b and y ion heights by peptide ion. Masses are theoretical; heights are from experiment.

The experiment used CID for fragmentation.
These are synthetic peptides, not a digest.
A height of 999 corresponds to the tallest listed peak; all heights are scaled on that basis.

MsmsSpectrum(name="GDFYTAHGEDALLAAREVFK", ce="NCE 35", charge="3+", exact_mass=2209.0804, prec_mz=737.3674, masses=[294.181,320.124,393.250,410.737,467.279,483.187,522.292,523.821,559.340,582.733,584.235,616.854,639.275,655.272,678.393,709.886,731.336,749.430,778.415,792.331,813.934,820.468,844.905,849.353,864.457,909.426,933.552,945.989,958.961,978.395,1019.523,1032.495,1093.422,1117.673,1164.459,1277.543], heights=[54,54,40,27,27,13,13,27,108,13,40,27,27,40,27,580,27,67,823,135,648,148,40,13,999,148,108,405,297,27,81,324,81,27,40,54], ann=["y2","b3","y3","y7^2","y8^2","b4","y4","y9^2","y10^2","b11^2","b5","y11^2","b12^2","b6","y5","y13^2","b14^2","y6","y14^2","b7","y15^2","y7","b16^2","b8","y16^2","b17^2","y8","y17^2","b18^2","b9","y18^2","b19^2","b10","y10","b11","b12"])

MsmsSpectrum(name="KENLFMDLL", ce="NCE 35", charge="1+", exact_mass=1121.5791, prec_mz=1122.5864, masses=[372.188,485.272,632.340,751.406,763.381,878.408,991.492,994.491], heights=[20,60,130,20,280,869,999,10], ann=["b3","b4","b5","y6","b6","b7","b8","y8"])

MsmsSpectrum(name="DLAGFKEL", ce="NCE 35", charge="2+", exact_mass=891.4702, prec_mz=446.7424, masses=[132.102,229.118,261.145,300.155,332.687,357.177,381.195,389.239,504.245,536.308,593.329,632.340,664.366,761.383], heights=[20,559,20,300,70,90,30,130,90,100,579,30,999,200], ann=["y1","b2","y2","b3","y6^2","b4","b7^2","y3","b5","y4","y5","b6","y6","b7"])

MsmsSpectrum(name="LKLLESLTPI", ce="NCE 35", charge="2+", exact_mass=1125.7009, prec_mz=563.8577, masses=[229.155,242.186,330.202,355.270,449.784,468.354,498.310,507.316,530.318,597.397,659.361,684.429,772.445,797.513,885.529,898.561], heights=[649,50,200,20,10,120,40,20,70,200,90,30,20,240,80,999], ann=["y2","b2","y3","b3","b8^2","b4","b9^2","y9^2","y5","b5","y6","b6","y7","b7","y8","b8"])

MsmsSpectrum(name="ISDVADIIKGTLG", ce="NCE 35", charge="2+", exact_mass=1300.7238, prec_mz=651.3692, masses=[189.123,201.123,290.171,294.689,316.150,347.193,415.219,475.287,478.277,486.256,493.798,506.787,551.311,557.311,588.372,594.827,601.283,613.853,701.456,714.367,816.483,827.451,887.520,955.546,986.588,1012.567,1101.615,1113.615,1188.647], heights=[50,40,10,30,190,140,220,839,30,260,30,40,60,420,979,220,390,899,310,719,839,729,999,350,110,70,200,789,90], ann=["y2","b2","y3","y6^2","b3","y4","b4","y5","b9^2","b5","y10^2","b10^2","y11^2","b11^2","y6","y12^2","b6","b12^2","y7","b7","y8","b8","y9","b9","y10","b10","y11","b11","y12"])

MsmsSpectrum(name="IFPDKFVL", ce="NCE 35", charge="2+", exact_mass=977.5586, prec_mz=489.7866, masses=[261.160,359.710,424.239,433.245,718.413,847.471], heights=[420,320,20,20,999,40], ann=["b2","y6^2","b7^2","y7^2","y6","b7"])

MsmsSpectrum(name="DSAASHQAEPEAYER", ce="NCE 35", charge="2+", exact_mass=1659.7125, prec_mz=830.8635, masses=[274.103,304.162,345.140,432.173,467.225,538.262,569.231,597.755,615.281,658.797,667.305,679.286,694.315,697.290,729.834,764.357,768.327,773.350,893.400,897.370,964.437,1092.496,1123.465,1194.502,1229.555,1316.587,1357.566,1387.624,1486.608], heights=[10,20,30,10,50,180,100,50,230,140,30,60,60,260,100,999,170,400,300,460,679,420,70,40,130,100,20,10,50], ann=["b3","y2","b4","b5","y3","y4","b6","b12^2","y10^2","y11^2","y5","b13^2","y12^2","b7","y13^2","y6","b8","y14^2","y7","b9","y8","y9","b11","b12","y10","y11","b13","y12","b14"])

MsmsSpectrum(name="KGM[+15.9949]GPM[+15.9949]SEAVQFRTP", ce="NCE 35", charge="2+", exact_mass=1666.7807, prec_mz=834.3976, masses=[373.219,520.288,648.346,726.342,747.415,770.350,776.866,818.452,947.495,1020.449,1034.526,1148.507,1335.636], heights=[46,93,93,93,46,999,116,93,23,46,23,23,46], ann=["y3","y4","y5","b13^2","y6","y14^2","b14^2","y7","y8","b10","y9","b11","y12"])

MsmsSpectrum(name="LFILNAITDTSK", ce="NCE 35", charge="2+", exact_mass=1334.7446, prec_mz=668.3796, masses=[234.145,261.160,335.193,374.244,425.219,450.219,481.761,487.328,538.303,551.267,601.371,611.838,672.408,735.388,785.492,849.431,886.540,962.515,1001.567,1075.599,1102.614,1189.646,1222.668], heights=[81,193,129,387,32,274,16,193,145,628,161,354,32,387,145,999,97,580,64,210,64,48,16], ann=["y2","b2","y3","b3","y8^2","y4","y9^2","b4","y10^2","y5","b5","y11^2","b6","y7","b7","y8","b8","y9","b9","y10","b10","b11","y11"])

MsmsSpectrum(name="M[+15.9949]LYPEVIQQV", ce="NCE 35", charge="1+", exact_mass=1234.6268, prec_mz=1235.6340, masses=[374.203,424.190,487.287,586.356,650.285,715.398,749.354,812.451,862.438,975.515,990.496,1088.599,1118.555], heights=[20,90,20,80,50,10,360,999,659,410,310,10,649], ann=["y3","b3","y4","y5","b5","y6","b6","y7","b7","y8","b8","y9","b9"])

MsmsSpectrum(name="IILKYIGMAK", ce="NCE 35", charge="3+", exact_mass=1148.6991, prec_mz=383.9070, masses=[227.175,406.212,462.273,519.296,682.359], heights=[100,100,999,190,50], ann=["b2","y4","y8^2","y5","y6"])

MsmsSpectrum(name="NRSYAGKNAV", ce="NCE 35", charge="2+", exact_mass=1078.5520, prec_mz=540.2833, masses=[189.123,271.151,296.646,303.166,358.183,389.204,431.261,446.225,481.744,483.262,488.283,521.247,559.320,592.284,649.305,777.400,809.415,891.443,962.480], heights=[30,100,20,110,80,180,40,589,799,30,190,430,50,659,470,999,140,30,10], ann=["y2","b2","b5^2","y3","b3","b7^2","y4","b8^2","b9^2","y9^2","y5","b4","y6","b5","b6","b7","y8","b8","b9"])

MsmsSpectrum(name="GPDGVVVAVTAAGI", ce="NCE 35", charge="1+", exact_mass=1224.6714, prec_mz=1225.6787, masses=[426.198,525.267,624.335,695.372,701.419,794.441,895.488,956.578,966.525,1037.563,1094.584], heights=[90,260,240,400,30,649,280,20,460,999,370], ann=["b5","b6","b7","b8","y8","b9","b10","y11","b11","b12","b13"])

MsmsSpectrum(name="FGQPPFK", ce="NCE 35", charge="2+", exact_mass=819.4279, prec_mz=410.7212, masses=[147.113,205.097,294.181,308.676,333.156,391.234,430.208,488.287,616.345,673.367,674.330], heights=[30,150,30,40,320,50,20,999,160,210,100], ann=["y1","b2","y2","y5^2","b3","y3","b4","y4","y5","y6","b6"])